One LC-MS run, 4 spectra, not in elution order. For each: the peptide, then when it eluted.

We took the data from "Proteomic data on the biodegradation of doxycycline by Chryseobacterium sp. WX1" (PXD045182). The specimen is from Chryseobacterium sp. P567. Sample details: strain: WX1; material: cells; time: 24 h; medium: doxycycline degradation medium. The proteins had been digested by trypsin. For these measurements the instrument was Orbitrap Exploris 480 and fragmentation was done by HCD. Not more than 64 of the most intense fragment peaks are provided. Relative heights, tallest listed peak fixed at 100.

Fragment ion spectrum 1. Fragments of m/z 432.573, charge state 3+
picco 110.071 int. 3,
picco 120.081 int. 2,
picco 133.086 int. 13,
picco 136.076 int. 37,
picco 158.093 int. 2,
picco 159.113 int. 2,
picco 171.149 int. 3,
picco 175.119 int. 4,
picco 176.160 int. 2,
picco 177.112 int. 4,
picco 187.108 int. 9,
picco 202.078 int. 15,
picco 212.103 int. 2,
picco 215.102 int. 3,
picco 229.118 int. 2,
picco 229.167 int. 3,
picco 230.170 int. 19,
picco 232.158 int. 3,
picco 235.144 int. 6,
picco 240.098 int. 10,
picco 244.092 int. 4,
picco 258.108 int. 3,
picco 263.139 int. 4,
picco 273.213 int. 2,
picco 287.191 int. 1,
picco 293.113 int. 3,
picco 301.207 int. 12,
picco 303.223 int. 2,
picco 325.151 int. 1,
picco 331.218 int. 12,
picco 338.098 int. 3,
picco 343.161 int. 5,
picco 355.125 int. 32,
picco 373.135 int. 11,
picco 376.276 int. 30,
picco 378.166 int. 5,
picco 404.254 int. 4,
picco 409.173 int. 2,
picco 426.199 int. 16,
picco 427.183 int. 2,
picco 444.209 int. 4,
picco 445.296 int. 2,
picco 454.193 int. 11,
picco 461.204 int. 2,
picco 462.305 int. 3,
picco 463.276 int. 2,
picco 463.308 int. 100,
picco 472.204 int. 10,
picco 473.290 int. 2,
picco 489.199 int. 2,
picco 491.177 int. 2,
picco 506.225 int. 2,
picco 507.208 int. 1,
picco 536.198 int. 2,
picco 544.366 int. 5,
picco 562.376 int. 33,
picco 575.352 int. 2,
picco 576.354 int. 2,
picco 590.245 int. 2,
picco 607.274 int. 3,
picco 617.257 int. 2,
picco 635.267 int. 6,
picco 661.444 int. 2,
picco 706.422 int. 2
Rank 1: EQDVYVVSK[TMT6plex] (almost certain, 99%)
Fragment ions:
376.276: y1
463.308: y2
232.158: y2(2+)
562.376: y3
661.444: y4
258.108: b2
373.135: b3
472.204: b4
635.267: b5
445.296: y2-H2O
544.366: y3-H2O
240.098: b2-H2O
355.125: b3-H2O
454.193: b4-H2O
617.257: b5-H2O
444.209: a4
607.274: a5
159.113: int VS-CO
187.108: int VS
215.102: int DV
235.144: int VY-CO
244.092: int QD
263.139: int VY
343.161: int QDV
378.166: int DVY
506.225: int QDVY
136.076: imm. Y
230.170: cleaved tag
RT (min): 21.7

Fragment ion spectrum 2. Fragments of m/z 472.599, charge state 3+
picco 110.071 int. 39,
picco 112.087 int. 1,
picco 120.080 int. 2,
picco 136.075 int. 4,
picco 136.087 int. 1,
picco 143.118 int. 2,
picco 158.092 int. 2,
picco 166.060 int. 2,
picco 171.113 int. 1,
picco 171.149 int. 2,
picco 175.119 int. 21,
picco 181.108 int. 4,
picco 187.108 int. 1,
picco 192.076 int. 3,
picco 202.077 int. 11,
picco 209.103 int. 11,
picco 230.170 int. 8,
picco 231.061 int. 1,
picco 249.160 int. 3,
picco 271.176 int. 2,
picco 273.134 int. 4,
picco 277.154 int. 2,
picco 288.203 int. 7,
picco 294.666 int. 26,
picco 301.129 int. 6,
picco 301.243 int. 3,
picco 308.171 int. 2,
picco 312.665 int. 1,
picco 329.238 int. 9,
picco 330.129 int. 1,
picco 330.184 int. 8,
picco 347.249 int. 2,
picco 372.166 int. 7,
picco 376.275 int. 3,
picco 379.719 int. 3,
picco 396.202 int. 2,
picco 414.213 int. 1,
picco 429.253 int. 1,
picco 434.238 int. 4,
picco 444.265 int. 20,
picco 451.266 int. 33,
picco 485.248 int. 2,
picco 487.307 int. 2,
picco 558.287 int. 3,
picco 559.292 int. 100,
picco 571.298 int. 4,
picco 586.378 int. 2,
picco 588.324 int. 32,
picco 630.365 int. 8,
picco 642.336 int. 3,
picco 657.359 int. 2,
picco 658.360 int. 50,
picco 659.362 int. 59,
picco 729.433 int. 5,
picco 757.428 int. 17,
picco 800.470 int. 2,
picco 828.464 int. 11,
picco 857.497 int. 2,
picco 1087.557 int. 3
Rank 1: [TMT6plex]-VN[Deamidated]DVVAHYLR (almost certain, 99%)
Fragment ions:
175.119: y1
288.203: y2
451.266: y3
588.324: y4
294.666: y4(2+)
659.362: y5
330.184: y5(2+)
379.719: y6(2+)
857.497: y7
429.253: y7(2+)
1087.557: y9
329.238: b1
444.265: b2
559.292: b3
658.360: b4
757.428: b5
828.464: b6
158.092: y1-NH3
271.176: y2-NH3
434.238: y3-NH3
571.298: y4-NH3
642.336: y5-NH3
301.243: a1
630.365: a4
729.433: a5
800.470: a6
143.118: int VA-CO
171.113: int VA
181.108: int AH-CO
209.103: int AH
231.061: int N[Deamidated]D
249.160: int YL-CO
273.134: int HY-CO
277.154: int YL
301.129: int HY
308.171: int VAH
330.129: int N[Deamidated]DV
372.166: int AHY
414.213: int HYL
485.248: int AHYL
110.071: imm. H
112.087: imm. R-NH3
136.075: imm. Y
230.170: cleaved tag
RT (min): 31.3

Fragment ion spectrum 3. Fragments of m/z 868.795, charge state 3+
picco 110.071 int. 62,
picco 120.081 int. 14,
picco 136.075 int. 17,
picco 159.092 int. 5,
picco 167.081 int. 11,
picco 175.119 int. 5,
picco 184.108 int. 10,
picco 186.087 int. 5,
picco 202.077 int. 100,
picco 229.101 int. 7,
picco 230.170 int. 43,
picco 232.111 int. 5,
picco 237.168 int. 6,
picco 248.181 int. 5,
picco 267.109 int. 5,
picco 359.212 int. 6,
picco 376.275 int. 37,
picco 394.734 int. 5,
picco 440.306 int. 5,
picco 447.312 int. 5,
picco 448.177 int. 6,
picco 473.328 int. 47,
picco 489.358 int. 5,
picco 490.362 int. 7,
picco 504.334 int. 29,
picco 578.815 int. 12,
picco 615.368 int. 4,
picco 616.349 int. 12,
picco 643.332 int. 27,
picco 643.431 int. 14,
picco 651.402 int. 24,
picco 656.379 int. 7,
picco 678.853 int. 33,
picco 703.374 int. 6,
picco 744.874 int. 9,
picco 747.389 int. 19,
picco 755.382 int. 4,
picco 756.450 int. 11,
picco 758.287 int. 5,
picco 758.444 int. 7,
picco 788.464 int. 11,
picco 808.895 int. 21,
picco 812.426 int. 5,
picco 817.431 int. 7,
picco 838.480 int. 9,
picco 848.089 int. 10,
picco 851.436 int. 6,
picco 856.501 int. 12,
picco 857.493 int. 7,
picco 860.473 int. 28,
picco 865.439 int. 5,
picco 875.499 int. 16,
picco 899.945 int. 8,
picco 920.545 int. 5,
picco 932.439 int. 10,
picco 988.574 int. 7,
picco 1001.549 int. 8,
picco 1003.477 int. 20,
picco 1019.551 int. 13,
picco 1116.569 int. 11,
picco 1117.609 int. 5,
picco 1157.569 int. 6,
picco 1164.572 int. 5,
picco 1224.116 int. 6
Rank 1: [TMT6plex]-PISEISYHEAMELSHFGAK[TMT6plex] (highly likely, 90%)
Fragment ions:
376.275: y1
447.312: y2
504.334: y3
651.402: y4
788.464: y5
394.734: y5(2+)
875.499: y6
988.574: y7
1117.609: y8
440.306: b2
656.379: b4
856.501: b6
1019.551: b7
578.815: b8(2+)
643.332: b9(2+)
678.853: b10(2+)
808.895: b12(2+)
865.439: b13(2+)
857.493: y6-H2O
838.480: b6-H2O
1001.549: b7-H2O
899.945: b14-H2O(2+)
267.109: int HE
110.071: imm. H
120.081: imm. F
136.075: imm. Y
230.170: cleaved tag
RT (min): 38.3

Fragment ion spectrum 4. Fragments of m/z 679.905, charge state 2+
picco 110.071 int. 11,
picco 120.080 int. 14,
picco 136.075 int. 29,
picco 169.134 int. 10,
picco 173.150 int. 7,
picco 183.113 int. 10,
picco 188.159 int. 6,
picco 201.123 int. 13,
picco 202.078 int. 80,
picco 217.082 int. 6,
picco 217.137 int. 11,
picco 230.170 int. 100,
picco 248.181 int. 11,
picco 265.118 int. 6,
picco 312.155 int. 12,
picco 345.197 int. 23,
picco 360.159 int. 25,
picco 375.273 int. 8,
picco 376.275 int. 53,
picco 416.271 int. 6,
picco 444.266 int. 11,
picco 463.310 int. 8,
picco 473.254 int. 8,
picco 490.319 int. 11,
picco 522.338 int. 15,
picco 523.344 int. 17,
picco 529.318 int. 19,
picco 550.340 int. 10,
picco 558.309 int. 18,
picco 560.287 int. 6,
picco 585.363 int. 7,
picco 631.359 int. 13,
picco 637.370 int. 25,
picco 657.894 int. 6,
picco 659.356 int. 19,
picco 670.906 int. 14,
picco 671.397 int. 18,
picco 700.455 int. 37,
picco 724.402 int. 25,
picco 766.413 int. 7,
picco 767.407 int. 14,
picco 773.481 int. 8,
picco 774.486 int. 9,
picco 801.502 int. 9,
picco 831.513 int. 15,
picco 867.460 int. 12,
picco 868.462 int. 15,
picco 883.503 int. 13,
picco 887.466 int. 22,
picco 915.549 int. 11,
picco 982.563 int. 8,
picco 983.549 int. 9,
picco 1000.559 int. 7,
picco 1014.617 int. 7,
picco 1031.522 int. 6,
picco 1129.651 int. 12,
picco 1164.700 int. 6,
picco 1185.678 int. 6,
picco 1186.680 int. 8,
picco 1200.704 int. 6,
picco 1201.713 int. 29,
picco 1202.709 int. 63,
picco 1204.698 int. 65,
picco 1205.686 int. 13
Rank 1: [TMT6plex]-DVNTPLNK[TMT6plex] (almost certain, 99%)
Fragment ions:
376.275: y1
490.319: y2
700.455: y4
801.502: y5
915.549: y6
1014.617: y7
345.197: b1
444.266: b2
558.309: b3
659.356: b4
416.271: a2
631.359: a4
670.906: prec-H2O(2+)
671.397: prec-NH3(2+)
230.170: cleaved tag
RT (min): 24.4